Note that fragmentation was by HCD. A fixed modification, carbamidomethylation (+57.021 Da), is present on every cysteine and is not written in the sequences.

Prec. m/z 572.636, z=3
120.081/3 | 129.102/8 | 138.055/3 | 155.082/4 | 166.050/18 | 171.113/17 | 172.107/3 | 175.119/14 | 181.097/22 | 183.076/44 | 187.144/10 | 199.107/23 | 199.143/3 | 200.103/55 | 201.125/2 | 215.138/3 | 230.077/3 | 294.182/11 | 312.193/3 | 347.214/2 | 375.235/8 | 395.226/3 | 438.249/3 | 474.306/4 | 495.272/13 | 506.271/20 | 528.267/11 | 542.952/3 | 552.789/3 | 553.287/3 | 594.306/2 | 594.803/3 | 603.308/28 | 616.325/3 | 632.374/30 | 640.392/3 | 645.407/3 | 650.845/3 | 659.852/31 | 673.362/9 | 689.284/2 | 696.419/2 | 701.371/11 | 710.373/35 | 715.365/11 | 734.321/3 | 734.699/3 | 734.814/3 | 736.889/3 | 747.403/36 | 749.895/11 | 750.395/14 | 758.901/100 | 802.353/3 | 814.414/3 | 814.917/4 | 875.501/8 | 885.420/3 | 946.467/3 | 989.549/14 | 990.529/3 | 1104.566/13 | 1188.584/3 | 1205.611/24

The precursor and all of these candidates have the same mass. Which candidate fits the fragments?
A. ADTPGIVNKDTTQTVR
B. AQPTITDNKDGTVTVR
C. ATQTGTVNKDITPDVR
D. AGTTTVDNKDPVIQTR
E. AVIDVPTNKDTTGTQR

B
For the b and y ions, the match counts are 2 for A, 17 for B, 1 for C, 1 for D and 2 for E.

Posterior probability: 99%
What each peak is: 171.113 PT-CO internal, 172.107 a2, 175.119 y1, 181.097 PT-H2O internal, 183.076 b2-NH3, 187.144 TI-CO internal, 199.107 PT internal, 200.103 b2, 201.125 TV internal, 215.138 TI internal, 230.077 DN internal, 294.182 PTI-H2O internal, 312.193 PTI internal, 375.235 y3, 438.249 y8++, 474.306 y4, 495.272 y9++, 506.271 y14+++, 528.267 PTITD internal, 552.789 y10++, 553.287 y10++ 13C, 594.306 y11-H2O++, 594.803 y11-NH3++, 603.308 y11++, 632.374 y6, 650.845 y12-H2O++, 659.852 y12++, 701.371 y13-H2O++, 710.373 y13++, 747.403 y7, 749.895 y14-H2O++, 750.395 y14-NH3++, 758.901 y14++, 814.414 y15-NH3++, 814.917 y15-NH3++ 13C, 875.501 y8, 989.549 y9, 1104.566 y10, 1188.584 y11-NH3, 1205.611 y11